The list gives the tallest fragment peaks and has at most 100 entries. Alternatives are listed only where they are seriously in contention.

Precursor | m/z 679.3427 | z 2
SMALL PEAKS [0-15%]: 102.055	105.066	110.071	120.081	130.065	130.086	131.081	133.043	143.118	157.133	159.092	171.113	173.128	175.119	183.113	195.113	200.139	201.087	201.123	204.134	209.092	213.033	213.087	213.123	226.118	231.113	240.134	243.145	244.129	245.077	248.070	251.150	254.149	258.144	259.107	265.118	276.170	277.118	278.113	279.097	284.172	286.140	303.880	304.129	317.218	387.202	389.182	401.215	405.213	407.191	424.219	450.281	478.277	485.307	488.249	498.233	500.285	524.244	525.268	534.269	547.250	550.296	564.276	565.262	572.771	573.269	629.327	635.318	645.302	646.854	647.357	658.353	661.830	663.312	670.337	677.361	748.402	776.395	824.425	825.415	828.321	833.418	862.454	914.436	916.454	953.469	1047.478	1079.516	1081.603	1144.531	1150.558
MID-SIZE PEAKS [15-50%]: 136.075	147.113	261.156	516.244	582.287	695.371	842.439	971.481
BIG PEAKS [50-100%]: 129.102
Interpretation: [Gln->pyro-Glu]-QFKEFLGTYNK
Estimated confidence: 99%
Could also be: -
Modifications: cyclisation to pyroglutamate on the N-terminus
Calculated mass: 1356.6714 Da
Matched intensity: 76%
Bonds covered: 9 of 10
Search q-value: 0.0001
Organism: Homo sapiens
Measured neutral mass: 1356.671 Da
Residues the ladder does not order: Q1-F2
Fragment annotation: 102.06 (imm E); 120.08 (imm F); 129.10 (y1-H2O); 130.09 (y1-NH3); 136.08 (imm Y); 143.12 (internal-LG-CO); 147.11 (y1); 171.11 (internal-LG); 231.11 (a2); 240.13 (internal-KE-H2O); 243.15 (y2-H2O); 244.13 (y2-NH3); 258.14 (internal-KE); 259.11 (b2); 261.16 (y2); 265.12 (internal-TY); 276.17 (internal-FK); 277.12 (internal-EF); 278.11 (internal-YN); 387.20 (b3); 405.21 (internal-FKE); 407.19 (y3-NH3); 424.22 (y3); 488.25 (a4); 498.23 (b4-H2O); 516.24 (b4); 525.27 (y4); 550.30 (y9^2); 564.28 (y5-H2O); 565.26 (y5-NH3); 582.29 (y5); 635.32 (a5); 645.30 (b5-H2O); 663.31 (b5); 670.34 (precursor-H2O^2); 677.36 (y6-H2O); 695.37 (y6); 748.40 (a6); 776.40 (b6); 824.43 (y7-H2O); 825.42 (y7-NH3); 833.42 (b7); 842.44 (y7); 916.45 (b8-H2O); 953.47 (y8-H2O); 971.48 (y8); 1079.52 (b9-H2O)

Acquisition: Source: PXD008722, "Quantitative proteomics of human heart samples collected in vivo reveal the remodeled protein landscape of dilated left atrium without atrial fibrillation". Sample from Homo sapiens. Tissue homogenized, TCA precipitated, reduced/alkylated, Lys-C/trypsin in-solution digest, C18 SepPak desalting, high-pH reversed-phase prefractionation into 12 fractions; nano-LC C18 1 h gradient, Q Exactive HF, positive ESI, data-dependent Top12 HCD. Sample details: material: right atrium biopsy; clinical group: mitral valve regurgitation; fraction: 4. Digestion protease: trypsin. Precursor fragmentation: HCD.